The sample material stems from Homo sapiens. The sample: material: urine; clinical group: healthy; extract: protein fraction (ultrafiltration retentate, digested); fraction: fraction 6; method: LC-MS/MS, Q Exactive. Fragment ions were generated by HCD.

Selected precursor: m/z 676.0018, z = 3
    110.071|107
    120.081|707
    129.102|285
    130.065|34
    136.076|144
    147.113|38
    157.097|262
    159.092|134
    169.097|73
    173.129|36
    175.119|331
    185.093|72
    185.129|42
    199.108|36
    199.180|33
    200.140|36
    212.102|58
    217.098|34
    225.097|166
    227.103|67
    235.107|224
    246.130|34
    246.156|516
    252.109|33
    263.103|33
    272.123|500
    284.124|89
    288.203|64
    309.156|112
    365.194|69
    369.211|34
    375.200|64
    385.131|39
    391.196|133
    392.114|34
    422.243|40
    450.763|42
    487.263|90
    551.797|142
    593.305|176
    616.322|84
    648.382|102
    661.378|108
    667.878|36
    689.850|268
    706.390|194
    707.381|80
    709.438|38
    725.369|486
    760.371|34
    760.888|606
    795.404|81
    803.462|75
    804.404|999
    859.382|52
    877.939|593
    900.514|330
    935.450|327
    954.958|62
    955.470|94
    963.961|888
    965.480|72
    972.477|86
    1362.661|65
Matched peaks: 175.119: y1 | 246.156: y2 | 375.200: y3 | 551.797: y9++ | 616.322: y10++ | 689.850: y11++ | 725.369: y12++ | 760.888: y13++ | 804.404: y14++ | 877.939: y15++ | 935.450: y16++ | 963.961: y17++ | 157.097: b2 | 272.123: b3 | 859.382: y7-NH3 | 972.477: y8-NH3 | 795.404: y14-H2O++ | 954.958: y17-H2O++ | 129.102: a2 | 217.098: int(FS-H2O) | 235.107: int(FS) | 263.103: int(DF) | 120.081: F immonium
Top candidate: VGDFSAAFEILSREEEAR, very strong, 99%
Mods: none | Elemental formula: C88H136N24O31 | Theoretical neutral mass: 2024.9803 Da | Precursor error: +1.6 ppm | Intensity explained: 70% | From protein: Hemicentin-2 (HMCN2, Q8NDA2) | Position in protein: 2745-2762 | Organism: Homo sapiens